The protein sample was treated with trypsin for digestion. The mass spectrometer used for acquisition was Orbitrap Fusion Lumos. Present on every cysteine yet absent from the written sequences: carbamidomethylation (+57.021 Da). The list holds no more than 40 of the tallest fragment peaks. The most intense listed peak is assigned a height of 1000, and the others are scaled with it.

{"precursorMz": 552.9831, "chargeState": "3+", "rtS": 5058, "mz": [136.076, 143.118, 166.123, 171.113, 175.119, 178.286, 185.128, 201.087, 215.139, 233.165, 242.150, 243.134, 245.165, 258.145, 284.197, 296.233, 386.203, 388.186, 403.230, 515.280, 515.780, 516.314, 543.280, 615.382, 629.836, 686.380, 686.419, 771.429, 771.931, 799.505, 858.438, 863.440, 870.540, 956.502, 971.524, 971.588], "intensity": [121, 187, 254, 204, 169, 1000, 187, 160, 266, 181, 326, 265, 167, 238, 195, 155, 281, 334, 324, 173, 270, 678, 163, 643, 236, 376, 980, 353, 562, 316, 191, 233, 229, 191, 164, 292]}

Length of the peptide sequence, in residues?
Length: 16 residues.

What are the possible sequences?
AGIAEIMTALAVLQQK - confident, 99%

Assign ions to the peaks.
y(6)	686.42
y(4)	516.31
y(5)	615.38
b(3)	242.15
y(3)	403.23
y(7)	799.51
y(9)	971.59
y(3)-NH3	386.20
internal EI-CO	215.14
internal EI	243.13
y(2)-NH3	258.15
y(8)	870.54
internal GI	171.11
internal LAV	284.20
b(9)	858.44
internal IA	185.13
internal GI-CO	143.12
b(10)	971.52
internal AE	201.09

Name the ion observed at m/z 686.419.
The ion observed at m/z 686.419 is y(6). It represents the last 6 residues (AVLQQK), charge 1+.